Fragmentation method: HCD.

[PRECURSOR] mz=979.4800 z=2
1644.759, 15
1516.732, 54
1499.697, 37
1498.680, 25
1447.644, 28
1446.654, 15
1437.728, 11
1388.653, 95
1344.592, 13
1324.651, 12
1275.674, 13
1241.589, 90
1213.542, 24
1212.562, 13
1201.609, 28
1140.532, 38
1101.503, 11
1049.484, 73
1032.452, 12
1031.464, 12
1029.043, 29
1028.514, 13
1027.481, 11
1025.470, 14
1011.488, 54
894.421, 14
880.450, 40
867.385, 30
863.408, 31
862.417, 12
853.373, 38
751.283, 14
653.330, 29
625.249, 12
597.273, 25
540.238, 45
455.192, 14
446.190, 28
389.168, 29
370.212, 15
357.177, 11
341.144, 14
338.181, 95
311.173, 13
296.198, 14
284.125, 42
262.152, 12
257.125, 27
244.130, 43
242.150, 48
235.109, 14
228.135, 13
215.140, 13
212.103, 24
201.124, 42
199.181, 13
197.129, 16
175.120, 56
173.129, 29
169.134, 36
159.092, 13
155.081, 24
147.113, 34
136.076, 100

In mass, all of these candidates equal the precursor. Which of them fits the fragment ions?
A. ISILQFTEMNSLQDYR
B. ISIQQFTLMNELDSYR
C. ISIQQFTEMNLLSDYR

ISIQQFTEMNLLSDYR, option C. Match counts for b and y ions: 4 for A, 10 for B and 12 for C.

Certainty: 99%
Labelled peaks: 136.076 is Y immonium, 173.129 is a2, 175.120 is y1, 201.124 is b2, 228.135 is internal NL, 242.150 is internal IQ, 257.125 is internal QQ, 296.198 is b3-H2O, 338.181 is y2, 540.238 is y4, 653.330 is y5, 880.450 is y7, 1011.488 is y8, 1140.532 is y9, 1241.589 is y10, 1388.653 is y11, 1498.680 is y12-H2O, 1499.697 is y12-NH3, 1516.732 is y12, 1644.759 is y13